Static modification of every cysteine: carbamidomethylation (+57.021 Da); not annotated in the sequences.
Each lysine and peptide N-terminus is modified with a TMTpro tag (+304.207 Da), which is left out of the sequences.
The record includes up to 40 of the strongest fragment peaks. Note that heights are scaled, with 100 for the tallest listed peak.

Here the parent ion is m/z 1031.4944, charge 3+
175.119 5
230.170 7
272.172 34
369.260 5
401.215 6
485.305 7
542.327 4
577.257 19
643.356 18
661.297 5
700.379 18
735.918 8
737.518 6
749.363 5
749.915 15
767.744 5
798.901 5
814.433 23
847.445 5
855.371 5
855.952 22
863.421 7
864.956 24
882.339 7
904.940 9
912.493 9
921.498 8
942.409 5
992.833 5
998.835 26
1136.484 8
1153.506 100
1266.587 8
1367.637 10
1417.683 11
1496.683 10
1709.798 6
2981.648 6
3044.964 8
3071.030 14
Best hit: KYS[+79.9663]NSDNVETIPNSGHMEEPR, secure
Formula: C115[13C]14H205N32[15N]4O47PS | Calculated mass: 3091.4567 Da | Share of listed intensity explained: 79% | Protein: Metabotropic glycine receptor (Gpr158, Q8C419) | Precursor neutral mass: 3091.461 Da | Residues whose order the peaks leave open: Y2-D6, P12-N13, G15-H16, M17-E18
Interpreted peaks:
- y1+, 175.119
- y2+, 272.172
- y3+, 401.215
- y5+, 661.297
- y7+, 855.371
- y8+, 942.409
- y10+, 1153.506
- y10++, 577.257
- y11+, 1266.587
- y12+, 1367.637
- y13+, 1496.683
- y15+, 1709.798
- b1+, 737.518
- b1++, 369.260
- b7++, 749.363
- b8++, 798.901
- b9++, 863.421
- y10-NH3+, 1136.484
- b3-H3PO4++, 485.305
- b4-H3PO4++, 542.327
- b6-H3PO4++, 643.356
- b7-H3PO4++, 700.379
- b8-H3PO4++, 749.915
- b9-H3PO4++, 814.433
- b10-H3PO4++, 864.956
- b10-H2O++, 904.940
- b11-H3PO4++, 921.498
- precursor-H3PO4+++, 998.835

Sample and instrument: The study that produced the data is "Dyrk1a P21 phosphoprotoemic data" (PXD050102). The sample originates from Mus musculus. Proteolysis was carried out with trypsin. Spectra were recorded on Orbitrap Fusion using HCD fragmentation.